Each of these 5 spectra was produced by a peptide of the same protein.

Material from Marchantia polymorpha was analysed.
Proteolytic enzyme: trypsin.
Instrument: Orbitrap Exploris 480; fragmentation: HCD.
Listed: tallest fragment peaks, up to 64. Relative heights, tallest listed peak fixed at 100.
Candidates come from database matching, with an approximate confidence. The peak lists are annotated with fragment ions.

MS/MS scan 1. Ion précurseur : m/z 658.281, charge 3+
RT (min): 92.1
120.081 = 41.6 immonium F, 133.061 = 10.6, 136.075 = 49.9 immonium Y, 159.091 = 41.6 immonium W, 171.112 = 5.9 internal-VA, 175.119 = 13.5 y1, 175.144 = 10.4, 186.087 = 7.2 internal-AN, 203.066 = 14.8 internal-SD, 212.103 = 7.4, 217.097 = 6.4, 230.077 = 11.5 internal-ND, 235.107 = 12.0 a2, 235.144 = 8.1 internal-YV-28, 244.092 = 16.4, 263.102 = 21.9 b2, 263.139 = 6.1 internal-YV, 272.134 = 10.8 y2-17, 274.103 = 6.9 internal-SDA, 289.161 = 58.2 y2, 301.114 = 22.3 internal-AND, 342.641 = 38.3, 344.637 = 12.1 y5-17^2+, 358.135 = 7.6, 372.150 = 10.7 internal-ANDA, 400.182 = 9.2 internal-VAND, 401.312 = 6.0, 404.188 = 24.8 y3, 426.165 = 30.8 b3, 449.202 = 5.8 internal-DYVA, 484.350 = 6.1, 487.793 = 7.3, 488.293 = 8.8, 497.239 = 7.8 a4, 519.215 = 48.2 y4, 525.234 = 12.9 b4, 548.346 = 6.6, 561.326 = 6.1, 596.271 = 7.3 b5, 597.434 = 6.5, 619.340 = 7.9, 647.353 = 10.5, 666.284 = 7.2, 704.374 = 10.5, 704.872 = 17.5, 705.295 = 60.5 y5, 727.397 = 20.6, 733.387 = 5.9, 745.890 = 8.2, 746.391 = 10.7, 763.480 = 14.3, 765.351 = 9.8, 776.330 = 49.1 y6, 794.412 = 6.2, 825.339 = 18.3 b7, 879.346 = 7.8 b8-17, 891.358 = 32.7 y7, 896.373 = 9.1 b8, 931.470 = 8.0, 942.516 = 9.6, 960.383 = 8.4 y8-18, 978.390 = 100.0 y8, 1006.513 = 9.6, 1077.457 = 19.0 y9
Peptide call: FDYVANDAVSDAWDDNR - 99%

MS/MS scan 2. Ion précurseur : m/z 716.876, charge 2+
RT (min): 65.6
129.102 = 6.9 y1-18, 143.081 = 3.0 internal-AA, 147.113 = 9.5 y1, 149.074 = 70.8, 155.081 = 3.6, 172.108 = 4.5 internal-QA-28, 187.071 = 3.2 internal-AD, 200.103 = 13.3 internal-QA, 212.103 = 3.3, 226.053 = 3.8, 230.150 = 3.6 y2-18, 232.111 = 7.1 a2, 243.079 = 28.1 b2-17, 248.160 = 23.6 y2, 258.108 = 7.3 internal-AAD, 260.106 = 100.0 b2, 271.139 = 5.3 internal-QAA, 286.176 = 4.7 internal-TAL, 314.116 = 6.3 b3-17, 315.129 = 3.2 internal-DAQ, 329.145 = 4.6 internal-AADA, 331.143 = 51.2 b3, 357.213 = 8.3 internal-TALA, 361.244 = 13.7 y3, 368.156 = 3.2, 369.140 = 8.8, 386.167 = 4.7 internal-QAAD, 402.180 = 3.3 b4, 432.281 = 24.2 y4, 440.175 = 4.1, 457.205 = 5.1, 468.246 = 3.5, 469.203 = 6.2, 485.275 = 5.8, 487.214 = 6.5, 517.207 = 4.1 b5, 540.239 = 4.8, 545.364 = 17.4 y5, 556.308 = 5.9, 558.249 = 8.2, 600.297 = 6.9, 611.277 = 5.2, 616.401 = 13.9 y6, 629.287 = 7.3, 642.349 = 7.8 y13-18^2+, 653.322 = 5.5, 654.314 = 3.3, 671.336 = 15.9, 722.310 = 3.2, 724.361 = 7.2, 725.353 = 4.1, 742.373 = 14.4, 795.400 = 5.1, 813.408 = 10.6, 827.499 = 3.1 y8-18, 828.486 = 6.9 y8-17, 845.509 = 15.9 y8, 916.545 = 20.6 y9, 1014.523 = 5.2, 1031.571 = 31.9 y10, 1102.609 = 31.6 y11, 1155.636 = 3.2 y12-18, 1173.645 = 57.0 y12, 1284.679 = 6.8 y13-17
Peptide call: MQAADAQTALAITK - 99%

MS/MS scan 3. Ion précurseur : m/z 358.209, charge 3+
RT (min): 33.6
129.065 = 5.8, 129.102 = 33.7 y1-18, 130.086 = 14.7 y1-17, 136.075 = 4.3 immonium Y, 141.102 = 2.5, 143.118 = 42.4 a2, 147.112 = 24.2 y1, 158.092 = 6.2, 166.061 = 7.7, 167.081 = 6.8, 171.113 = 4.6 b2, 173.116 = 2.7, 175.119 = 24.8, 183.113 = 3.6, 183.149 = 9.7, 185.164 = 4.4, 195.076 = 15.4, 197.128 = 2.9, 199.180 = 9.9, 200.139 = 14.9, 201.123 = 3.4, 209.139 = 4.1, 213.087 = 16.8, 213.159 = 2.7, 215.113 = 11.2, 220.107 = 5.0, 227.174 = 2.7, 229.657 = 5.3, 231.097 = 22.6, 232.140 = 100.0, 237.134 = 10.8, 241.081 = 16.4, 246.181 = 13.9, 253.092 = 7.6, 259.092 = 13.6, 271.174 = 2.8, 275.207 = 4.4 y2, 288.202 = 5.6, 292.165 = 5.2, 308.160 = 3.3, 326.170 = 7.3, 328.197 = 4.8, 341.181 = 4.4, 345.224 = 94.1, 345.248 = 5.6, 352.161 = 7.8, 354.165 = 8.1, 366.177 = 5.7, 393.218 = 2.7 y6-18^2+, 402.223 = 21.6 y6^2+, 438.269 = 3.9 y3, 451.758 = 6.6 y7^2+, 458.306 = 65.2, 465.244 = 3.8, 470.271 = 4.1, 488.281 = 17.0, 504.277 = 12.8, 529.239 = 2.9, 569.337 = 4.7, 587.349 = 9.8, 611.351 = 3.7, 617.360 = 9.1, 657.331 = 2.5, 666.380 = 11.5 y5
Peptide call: GLVHDIYKK - 99%

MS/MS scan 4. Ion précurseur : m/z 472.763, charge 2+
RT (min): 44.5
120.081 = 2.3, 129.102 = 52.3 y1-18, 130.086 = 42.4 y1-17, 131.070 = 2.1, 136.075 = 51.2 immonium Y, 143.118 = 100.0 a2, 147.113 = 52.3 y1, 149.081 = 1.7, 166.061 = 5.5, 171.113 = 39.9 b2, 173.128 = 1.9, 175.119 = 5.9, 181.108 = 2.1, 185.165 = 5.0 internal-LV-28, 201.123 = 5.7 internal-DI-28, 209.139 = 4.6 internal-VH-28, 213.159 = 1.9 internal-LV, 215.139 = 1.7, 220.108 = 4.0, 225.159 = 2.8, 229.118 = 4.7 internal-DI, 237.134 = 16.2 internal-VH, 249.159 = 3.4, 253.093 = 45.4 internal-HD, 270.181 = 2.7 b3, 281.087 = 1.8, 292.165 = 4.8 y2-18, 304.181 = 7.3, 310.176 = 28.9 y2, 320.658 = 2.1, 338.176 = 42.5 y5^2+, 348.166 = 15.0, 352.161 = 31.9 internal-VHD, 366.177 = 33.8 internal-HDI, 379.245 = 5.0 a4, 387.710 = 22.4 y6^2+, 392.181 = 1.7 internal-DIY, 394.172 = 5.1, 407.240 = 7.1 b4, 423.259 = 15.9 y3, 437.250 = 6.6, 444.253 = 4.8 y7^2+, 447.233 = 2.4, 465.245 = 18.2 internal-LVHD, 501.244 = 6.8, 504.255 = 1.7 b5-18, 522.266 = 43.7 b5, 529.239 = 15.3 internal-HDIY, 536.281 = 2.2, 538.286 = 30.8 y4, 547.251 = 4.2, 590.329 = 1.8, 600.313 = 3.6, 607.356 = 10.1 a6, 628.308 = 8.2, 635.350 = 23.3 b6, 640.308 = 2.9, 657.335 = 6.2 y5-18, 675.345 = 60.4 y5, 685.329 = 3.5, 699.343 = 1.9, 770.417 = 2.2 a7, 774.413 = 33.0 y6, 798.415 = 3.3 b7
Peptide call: GLVHDIYK - 99%

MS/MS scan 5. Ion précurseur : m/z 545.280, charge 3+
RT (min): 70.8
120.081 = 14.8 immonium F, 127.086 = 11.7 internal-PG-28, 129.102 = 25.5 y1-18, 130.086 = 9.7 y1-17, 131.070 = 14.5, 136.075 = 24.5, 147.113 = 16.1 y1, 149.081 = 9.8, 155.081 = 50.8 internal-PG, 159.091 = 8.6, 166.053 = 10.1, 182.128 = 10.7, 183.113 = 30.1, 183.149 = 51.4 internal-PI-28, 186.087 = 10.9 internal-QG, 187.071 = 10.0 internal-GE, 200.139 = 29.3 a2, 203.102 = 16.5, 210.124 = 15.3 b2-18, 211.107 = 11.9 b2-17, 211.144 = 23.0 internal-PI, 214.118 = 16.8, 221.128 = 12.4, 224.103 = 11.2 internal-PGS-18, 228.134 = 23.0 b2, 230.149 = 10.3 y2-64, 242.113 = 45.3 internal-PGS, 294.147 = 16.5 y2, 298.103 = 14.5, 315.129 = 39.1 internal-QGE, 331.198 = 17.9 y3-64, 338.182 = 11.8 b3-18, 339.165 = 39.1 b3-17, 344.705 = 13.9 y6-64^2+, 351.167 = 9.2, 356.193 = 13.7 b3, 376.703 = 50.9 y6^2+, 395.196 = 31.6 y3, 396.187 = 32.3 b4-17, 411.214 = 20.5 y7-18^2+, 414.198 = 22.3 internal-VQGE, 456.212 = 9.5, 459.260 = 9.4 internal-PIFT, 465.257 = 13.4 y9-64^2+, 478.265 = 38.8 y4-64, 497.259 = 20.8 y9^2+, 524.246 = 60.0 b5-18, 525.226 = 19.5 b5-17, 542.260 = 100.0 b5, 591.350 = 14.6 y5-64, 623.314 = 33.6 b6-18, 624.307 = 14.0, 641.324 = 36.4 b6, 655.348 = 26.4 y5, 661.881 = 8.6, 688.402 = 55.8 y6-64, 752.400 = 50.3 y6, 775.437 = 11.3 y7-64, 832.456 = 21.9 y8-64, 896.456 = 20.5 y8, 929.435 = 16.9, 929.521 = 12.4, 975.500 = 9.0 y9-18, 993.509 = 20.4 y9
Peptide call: QVQGEVPGSPIFTM[Oxidation]K - 99%

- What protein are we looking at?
  Uncharacterized protein (AXG93_399s1250, A0A176WL04).